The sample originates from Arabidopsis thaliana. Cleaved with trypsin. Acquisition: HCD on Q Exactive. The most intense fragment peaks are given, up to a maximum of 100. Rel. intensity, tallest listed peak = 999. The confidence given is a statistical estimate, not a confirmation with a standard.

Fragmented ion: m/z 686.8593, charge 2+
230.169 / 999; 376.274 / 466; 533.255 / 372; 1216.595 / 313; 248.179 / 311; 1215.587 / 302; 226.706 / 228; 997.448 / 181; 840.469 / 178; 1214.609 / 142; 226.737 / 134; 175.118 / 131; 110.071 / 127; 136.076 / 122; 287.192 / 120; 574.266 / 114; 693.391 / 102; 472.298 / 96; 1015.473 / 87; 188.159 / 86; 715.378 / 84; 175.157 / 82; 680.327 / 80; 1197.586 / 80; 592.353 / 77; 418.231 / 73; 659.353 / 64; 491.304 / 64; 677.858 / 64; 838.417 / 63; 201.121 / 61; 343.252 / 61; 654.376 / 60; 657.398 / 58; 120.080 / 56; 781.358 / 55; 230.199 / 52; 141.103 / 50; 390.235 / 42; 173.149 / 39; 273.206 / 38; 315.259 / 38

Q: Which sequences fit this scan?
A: [TMT6plex]-GMDFTTDK[TMT6plex]
Conf.: 0.99
Alternatives: none

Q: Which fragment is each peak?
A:
| m/z | ion |
|---|---|
| 376.274 | y1 |
| 491.304 | y2 |
| 592.353 | y3 |
| 693.391 | y4 |
| 840.469 | y5 |
| 287.192 | b1 |
| 418.231 | b2 |
| 533.255 | b3 |
| 680.327 | b4 |
| 781.358 | b5 |
| 997.448 | b7 |
| 390.235 | a2 |
| 677.858 | prec-H2O^2 |
| 120.080 | immonium F |
| 230.169 | intact tag |

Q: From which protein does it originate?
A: Small ribosomal subunit protein eS1z (RPS3AA, Q9CAV0), residues 102 to 109 (shared; other genes: 1).

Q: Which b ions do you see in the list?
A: b1, b2, b3, b4, b5 and b7.

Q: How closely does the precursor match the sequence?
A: Taking 686.8628 as the calculated m/z, the error equals -5.1 ppm.